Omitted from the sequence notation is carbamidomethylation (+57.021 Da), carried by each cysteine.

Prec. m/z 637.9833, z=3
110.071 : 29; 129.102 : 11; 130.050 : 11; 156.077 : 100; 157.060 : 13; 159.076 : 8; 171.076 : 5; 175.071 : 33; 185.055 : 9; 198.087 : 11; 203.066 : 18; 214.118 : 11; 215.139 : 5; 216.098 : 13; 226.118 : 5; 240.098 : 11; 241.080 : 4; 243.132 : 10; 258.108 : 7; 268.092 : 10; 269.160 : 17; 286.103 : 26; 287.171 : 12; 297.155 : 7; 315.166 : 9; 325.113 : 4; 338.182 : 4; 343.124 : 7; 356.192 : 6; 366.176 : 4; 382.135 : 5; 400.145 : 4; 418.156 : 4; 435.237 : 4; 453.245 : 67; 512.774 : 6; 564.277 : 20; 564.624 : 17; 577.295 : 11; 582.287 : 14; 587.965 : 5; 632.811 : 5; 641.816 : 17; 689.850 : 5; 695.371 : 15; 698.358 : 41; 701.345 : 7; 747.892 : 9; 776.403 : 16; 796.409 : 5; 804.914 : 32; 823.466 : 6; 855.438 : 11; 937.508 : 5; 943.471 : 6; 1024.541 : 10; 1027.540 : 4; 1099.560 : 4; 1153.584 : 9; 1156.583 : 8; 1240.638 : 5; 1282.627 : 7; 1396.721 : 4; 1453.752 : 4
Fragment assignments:
156.08,y1+ +H
269.16,y2+ +L
356.19,y3+ +S
453.25,y4+ +P
582.29,y5+ +E
695.37,y6+ +I
823.47,y7+ +K
937.51,y8+ +N
1024.54,y9+ +S
512.77,y9++
1153.58,y10+ +E
577.30,y10++
1282.63,y11+ +E
641.82,y11++
698.36,y12++ +L
747.89,y13++ +V
776.40,y14++ +G
804.91,y15++ +G
855.44,y16++ +T
203.07,b2+ +DS
418.16,b5+ +TGG
338.18,y3-H2O+
435.24,y4-H2O+
564.28,y5-H2O+
632.81,y11-H2O++
689.85,y12-NH3++
185.06,b2-H2O+
286.10,b3-H2O+
343.12,b4-H2O+
400.15,b5-H2O+
175.07,a2+
159.08,TG internal
198.09,TGG-H2O internal
214.12,GGV internal
215.14,LE-CO internal
216.10,TGG internal
243.13,LE internal
315.17,TGGV internal
110.07,immonium H
Candidate sequences:
- DSTGGVLEESNKIEPSLH | 0.99
Molecular formula: C80H130N22O32
Monoisotopic mass: 1910.9222 Da
Error: +3.1 ppm
Protein: Protein-lysine methyltransferase METTL21C (METTL21C, Q5VZV1)
Protein's organism: Homo sapiens
Observed mass: 1910.928 Da

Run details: The biological material was derived from Homo sapiens. Ion dissociation was performed by HCD.